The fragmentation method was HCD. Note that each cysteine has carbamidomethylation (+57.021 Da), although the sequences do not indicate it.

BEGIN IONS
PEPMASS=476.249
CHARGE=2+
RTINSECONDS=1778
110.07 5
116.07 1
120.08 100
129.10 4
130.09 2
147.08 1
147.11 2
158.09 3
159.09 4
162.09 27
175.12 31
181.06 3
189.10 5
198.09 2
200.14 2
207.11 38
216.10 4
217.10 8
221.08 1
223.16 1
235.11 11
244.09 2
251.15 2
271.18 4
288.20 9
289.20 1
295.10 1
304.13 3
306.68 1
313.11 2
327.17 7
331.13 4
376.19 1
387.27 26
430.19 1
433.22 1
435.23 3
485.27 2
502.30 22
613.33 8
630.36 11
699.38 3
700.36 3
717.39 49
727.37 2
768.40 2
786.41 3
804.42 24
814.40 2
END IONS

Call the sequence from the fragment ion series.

The precursor is at m/z 476.249, its charge is 2+, and its neutral mass is 950.483 Da.

The y-ion series, read from the C-terminus, with a start of 19.018 (water plus a proton):
y1 175.12: +156.10 = R
y2 288.20: +113.08 = L/I
y3 387.27: +99.07 = V
y4 502.30: +115.03 = D
y5 630.36: +128.06 = Q
y6 717.39: +87.03 = S
y7 804.42: +87.03 = S
Beyond the last y ion, up to the whole peptide (MH+): 147.07 = F

The spectrum matches FSSQDVLR, whose calculated mass is 950.482 Da. Caveat: nothing in these steps tells L from I.

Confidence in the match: 99%
Fragment assignments: imm. F (120.08); y1-NH3 (158.09); y1 (175.12); SQ-H2O internal (198.09); a2 (207.11); SQ internal (216.10); b2-H2O (217.10); b2 (235.11); QD internal (244.09); y2-NH3 (271.18); y2 (288.20); b3-H2O (304.13); y5-H2O^2+ (306.68); SQD-H2O internal (313.11); SQD internal (331.13); y3 (387.27); SQDV internal (430.19); y4-NH3 (485.27); y4 (502.30); y5-NH3 (613.33); y5 (630.36); y6-H2O (699.38); y6-NH3 (700.36); y6 (717.39); y7-H2O (786.41); y7 (804.42)